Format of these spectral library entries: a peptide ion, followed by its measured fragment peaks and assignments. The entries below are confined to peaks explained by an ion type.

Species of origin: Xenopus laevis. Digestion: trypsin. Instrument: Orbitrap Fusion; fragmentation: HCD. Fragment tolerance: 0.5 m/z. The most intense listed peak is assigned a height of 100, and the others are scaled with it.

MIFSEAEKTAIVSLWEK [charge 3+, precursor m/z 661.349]
129.1(24)[y1-H2O] 147.1(13)[y1] 159.1(12)[W immonium] 217.1(100)[a2] 245.2(24)[b2] 258.1(12)[y2-H2O] 276.1(10)[y2] 364.1(6)[a3] 462.2(13)[y3] 575.3(5)[y4]
761.4(18)[y6] 762.4(8)[y6 isotope] 796.0(26)[y14^2] 860.9(9)[y15-NH3^2 or y15-H2O^2] 869.6(38)[y15^2] 874.5(10)[y7] 875.5(7)[y7 isotope] 926.4(14)[y16^2] 945.4(9)[y8] 1046.5(14)[y9]
1047.5(10)[y9 isotope] 1108.5(3)[b10] 1174.6(6)[y10] 1175.7(4)[y10 isotope]
Confidence: firm, 99%

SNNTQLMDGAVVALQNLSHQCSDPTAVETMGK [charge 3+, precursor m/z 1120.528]
129.1(39)[y1-H2O] 185.1(19)[b2-NH3] 202.1(47)[b2] 204.1(37)[y2] 299.1(21)[b3-NH3] 316.1(24)[b3] 335.1(24)[y3] 399.1(37)[b4-H2O] 417.2(39)[b4] 436.3(49)[y4]
527.2(26)[b5-H2O] 565.2(32)[y5] 658.2(31)[b6] 664.4(27)[y6] 909.5(24)[y17^2] 933.4(100)[y9] 934.4(54)[y9 isotope] 1030.3(26)[y19^2] 1115.2(68)[y21^2] 1164.8(40)[y22^2]
1200.2(22)[y23^2] 1228.8(76)[y24^2] 1351.9(73)[y26^2] 1408.3(26)[y27^2] 1472.4(21)[y28^2]
Confidence: firm, 99%

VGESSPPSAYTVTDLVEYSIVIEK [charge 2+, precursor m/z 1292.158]
136.1(3)[Y immonium] 147.0(4)[y1] 276.2(5)[y2] 286.0(2)[b3] 389.2(8)[y3] 442.2(2)[b5-H2O] 539.2(3)[b6-H2O] 601.4(4)[y5] 637.2(4)[b7-NH3] 688.4(6)[y6]
741.3(3)[b8] 794.3(5)[b9-H2O] 812.4(6)[b9] 851.6(5)[y7] 975.4(3)[b10] 980.6(7)[y8] 981.6(2)[y8 isotope] 1053.8(9)[y19-H2O^2] 1058.5(3)[b11-H2O] 1062.7(100)[y19^2]
1079.6(3)[y9] 1106.2(4)[y20^2] 1175.5(4)[b12] 1192.7(4)[y10] 1193.7(3)[y10 isotope] 1307.8(4)[y11] 1408.8(12)[y12] 1409.8(4)[y12 isotope] 1507.7(5)[y13] 1508.8(3)[y13 isotope]
1608.9(4)[y14] 1609.9(3)[y14 isotope] 1771.9(6)[y15] 1773.0(4)[y15 isotope]
Confidence: firm, 99%

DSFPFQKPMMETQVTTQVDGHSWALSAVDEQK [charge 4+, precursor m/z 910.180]
120.2(29)[F immonium] 129.1(51)[y1-H2O] 147.1(20)[y1] 175.1(24)[a2] 257.2(16)[y2-H2O] 258.1(28)[y2-NH3] 332.1(36)[b3-H2O] 345.2(14)[y6^2] 386.3(20)[y3-H2O] 404.2(27)[y3]
501.2(29)[y4-H2O] 519.3(32)[y4] 618.2(22)[y5] 689.4(24)[y6] 772.0(20)[y14^2] 776.3(45)[y7] 777.3(17)[y7 isotope] 821.5(20)[y15^2] 876.5(37)[y16-H2O^2] 885.2(24)[y16^2]
986.7(100)[y18^2] 1036.3(56)[y19^2] 1146.6(24)[y10] 1215.3(17)[y22^2] 1233.6(18)[y11] 1395.0(27)[y25^2] 1427.7(17)[y13]
Confidence: firm, 99%

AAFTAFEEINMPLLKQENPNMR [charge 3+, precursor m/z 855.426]
120.2(52)[F immonium] 157.1(29)[y1-H2O] 259.0(29)[y4^2] 391.0(53)[b4] 631.3(26)[y5] 736.3(29)[y12^2] 760.1(26)[y6] 792.9(56)[y13^2] 888.3(68)[y7] 978.7(78)[y16^2]
1052.3(100)[y17^2] 1129.7(39)[y9] 1211.9(21)[y20^2] 1339.6(79)[y11] 1340.7(68)[y11 isotope]
Confidence: firm, 99%